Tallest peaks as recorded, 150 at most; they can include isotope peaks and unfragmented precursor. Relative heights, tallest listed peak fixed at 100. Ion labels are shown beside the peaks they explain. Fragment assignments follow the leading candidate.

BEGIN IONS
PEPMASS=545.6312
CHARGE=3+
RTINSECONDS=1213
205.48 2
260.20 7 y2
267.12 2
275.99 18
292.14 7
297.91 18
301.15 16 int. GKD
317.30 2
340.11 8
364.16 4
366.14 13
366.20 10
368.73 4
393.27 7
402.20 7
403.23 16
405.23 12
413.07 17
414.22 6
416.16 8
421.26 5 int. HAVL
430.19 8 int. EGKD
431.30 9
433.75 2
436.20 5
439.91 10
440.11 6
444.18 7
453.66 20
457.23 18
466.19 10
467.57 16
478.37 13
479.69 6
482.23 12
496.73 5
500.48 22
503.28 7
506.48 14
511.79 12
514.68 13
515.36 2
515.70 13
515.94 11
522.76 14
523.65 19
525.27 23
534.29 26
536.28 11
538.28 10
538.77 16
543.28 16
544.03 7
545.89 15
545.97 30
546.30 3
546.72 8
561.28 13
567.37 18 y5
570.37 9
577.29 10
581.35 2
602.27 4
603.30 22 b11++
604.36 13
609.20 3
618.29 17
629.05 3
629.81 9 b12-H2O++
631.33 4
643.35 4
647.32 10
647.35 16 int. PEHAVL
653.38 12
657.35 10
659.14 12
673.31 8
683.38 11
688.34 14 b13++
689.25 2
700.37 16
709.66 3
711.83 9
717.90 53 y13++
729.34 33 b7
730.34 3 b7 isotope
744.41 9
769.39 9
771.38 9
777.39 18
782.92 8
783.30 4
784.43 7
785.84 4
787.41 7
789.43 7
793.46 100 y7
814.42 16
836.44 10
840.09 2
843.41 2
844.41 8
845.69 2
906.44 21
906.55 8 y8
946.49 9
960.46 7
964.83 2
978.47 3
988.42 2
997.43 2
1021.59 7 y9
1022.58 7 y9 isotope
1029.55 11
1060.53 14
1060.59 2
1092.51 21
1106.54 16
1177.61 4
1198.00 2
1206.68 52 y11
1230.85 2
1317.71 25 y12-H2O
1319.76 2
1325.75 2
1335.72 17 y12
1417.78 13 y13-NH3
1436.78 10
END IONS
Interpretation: AEVEGKDLPEHAVLK
Estimated confidence: secure, 99%
Modifications: none | Monoisotopic mass: 1633.8675 Da | Precursor mass error: +2.6 ppm | Explained intensity: 30% | Backbone bonds with an ion: 9 of 14 | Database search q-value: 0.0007 | Neutral mass: 1633.872 Da

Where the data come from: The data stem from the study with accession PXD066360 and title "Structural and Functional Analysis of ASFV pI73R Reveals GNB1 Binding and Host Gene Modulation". The origin of the sample is Sus scrofa domesticus. Sample details: strain: WSL (wild boar lung cell line); material: cells; genotype: overexpression of ASFV pI73R-GFP. Digest: trypsin. Instrument = timsTOF Pro.